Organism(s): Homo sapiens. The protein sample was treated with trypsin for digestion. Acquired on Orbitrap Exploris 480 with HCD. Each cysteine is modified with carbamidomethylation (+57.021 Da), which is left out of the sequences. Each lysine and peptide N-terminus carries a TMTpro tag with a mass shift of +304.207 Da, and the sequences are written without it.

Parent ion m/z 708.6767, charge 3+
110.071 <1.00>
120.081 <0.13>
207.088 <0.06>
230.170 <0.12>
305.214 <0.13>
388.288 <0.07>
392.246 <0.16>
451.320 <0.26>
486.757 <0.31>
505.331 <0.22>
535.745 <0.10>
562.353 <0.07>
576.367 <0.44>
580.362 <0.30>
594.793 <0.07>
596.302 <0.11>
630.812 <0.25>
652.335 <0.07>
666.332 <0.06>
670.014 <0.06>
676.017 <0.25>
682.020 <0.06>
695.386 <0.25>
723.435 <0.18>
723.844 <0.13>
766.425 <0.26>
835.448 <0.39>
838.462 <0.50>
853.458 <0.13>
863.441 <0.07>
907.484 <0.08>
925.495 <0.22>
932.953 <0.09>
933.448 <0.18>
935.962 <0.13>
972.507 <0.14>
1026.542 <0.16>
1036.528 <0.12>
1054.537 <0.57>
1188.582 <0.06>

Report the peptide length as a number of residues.
13 residues long.

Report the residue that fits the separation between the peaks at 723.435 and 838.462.
That is a gap of 115.027, so it matches aspartate (D) (residue mass 115.027).

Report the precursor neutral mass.
(m/z − 1.00728) × 3 = 2123.008 Da.

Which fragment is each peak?
| m/z | ion |
|---|---|
| 451.320 | y1 |
| 580.362 | y2 |
| 695.386 | y3 |
| 766.425 | y4 |
| 535.745 | y6 2+ |
| 392.246 | b1 |
| 505.331 | b2 |
| 576.367 | b3 |
| 723.435 | b4 |
| 838.462 | b5 |
| 925.495 | b6 |
| 1054.537 | b7 |
| 596.302 | b8 2+ |
| 562.353 | y2-H2O |
| 835.448 | y5-H3PO4 |
| 972.507 | y6-H3PO4 |
| 486.757 | y6-H3PO4 2+ |
| 1188.582 | y8-H3PO4 |
| 594.793 | y8-H3PO4 2+ |
| 907.484 | b6-H2O |
| 1036.528 | b7-H2O |
| 630.812 | b9-H3PO4 2+ |
| 666.332 | b10-H3PO4 2+ |
| 723.844 | b11-H3PO4 2+ |
| 1026.542 | a7 |
| 676.017 | precursor-H3PO4 3+ |
| 110.071 | immonium H |
| 120.081 | immonium F |
| 305.214 | cleaved tag |

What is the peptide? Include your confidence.
SLAFDSEHS[+79.9663]ADEK, almost certain